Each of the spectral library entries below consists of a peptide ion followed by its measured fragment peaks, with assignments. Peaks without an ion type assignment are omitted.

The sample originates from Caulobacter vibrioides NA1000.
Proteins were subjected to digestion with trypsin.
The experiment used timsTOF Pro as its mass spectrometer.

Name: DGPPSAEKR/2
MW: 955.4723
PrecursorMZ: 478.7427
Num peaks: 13
303.212 79 y2+
432.260 23 y3+
486.264 24 y4-NH3+
503.295 42 y4+
525.226 13 b6+
590.324 254 y5+
610.320 11 internal PPSAEK
669.374 37 y6-H2O+
670.357 42 y6-NH3+
687.378 999 y6+
784.433 62 y7+
841.457 104 y8+
956.479 200 prec+
Probability: 0.99

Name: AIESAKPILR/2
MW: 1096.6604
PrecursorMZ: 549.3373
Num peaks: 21
313.718 17 y5++
314.168 102 b3+
324.225 17 internal PIL
330.163 17 internal IES
383.190 27 b4-H2O+
401.203 22 b4+
401.287 13 y3+
454.229 22 b5-H2O+
480.326 18 y4-H2O+
481.307 48 y4-NH3+
498.339 600 y4+
540.327 25 prec-H2O++
609.405 32 y5-NH3+
626.430 167 y5+
697.470 208 y6+
767.482 39 y7-NH3+
784.503 460 y7+
895.534 242 y8-H2O+
913.546 813 y8+
1026.632 222 y9+
1097.667 999 prec+
Probability: 0.99

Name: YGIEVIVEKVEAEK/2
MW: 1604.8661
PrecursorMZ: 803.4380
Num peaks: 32
221.093 15 b2+
229.117 10 internal EV
300.155 25 internal GIE
334.177 56 b3+
347.190 24 y3+
357.214 15 internal VEK
399.223 32 internal GIEV
435.223 55 a4+
463.218 122 b4+
470.299 14 internal IVEK
476.233 39 y4+
522.799 20 y9++
534.292 86 a5+
544.276 18 b5-H2O+
562.286 161 b5+
572.338 10 y10++
575.306 91 y5+
636.853 48 y11++
647.374 23 a6+
675.376 62 b6+
693.396 37 y12++
703.399 25 y6+
774.443 30 b7+
794.427 11 prec-H2O++
832.437 87 y7+
903.467 11 b8+
931.510 157 y8+
1044.591 149 y9+
1143.661 81 y10+
1272.703 92 y11+
1442.805 20 y13+
1605.875 999 prec+
Probability: 0.99